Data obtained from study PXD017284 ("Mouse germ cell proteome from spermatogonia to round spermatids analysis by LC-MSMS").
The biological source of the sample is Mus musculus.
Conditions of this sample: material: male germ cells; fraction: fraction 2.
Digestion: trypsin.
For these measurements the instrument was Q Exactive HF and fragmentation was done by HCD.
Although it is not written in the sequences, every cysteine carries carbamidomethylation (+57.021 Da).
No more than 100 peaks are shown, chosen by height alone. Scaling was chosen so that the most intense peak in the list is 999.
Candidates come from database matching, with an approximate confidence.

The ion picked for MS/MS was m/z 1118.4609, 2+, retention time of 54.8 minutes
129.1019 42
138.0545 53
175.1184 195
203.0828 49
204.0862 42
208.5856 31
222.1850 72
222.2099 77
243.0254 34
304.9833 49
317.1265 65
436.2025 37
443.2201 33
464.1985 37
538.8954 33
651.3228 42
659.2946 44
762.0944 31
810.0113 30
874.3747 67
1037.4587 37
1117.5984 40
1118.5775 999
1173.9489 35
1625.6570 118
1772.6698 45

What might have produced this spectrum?
AMNFFGNSNSEYSQSEMHR, probability 0.99

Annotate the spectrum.
175.1184 [y1+]; 203.0828 [b2+]; 317.1265 [b3+]; 436.2025 [a4+]; 443.2201 [y3+]; 464.1985 [b4+]; 659.2946 [y5+]; 874.3747 [y7+]; 1037.4587 [y8+]; 1625.6570 [y14+]